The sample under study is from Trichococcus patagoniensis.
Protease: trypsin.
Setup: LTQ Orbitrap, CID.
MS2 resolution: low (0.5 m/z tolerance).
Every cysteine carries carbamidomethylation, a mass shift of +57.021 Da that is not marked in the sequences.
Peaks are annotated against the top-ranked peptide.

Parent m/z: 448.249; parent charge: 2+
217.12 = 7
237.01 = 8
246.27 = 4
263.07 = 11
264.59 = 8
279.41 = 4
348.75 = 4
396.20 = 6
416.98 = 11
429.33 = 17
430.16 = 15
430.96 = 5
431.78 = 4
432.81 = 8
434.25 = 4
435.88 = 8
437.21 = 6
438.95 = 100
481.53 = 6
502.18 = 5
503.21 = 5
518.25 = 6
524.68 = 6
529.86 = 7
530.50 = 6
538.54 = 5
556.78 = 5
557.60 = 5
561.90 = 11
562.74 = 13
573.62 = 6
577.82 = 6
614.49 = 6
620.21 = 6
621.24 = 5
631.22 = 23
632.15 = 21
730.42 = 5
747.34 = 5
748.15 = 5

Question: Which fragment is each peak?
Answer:
416.98 y4
631.22 y6 +TI
237.01 a2
438.95 parent-18^2

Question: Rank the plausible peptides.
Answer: TYTIVGNK
Confidence: confident, 98%

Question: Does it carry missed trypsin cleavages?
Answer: It has none.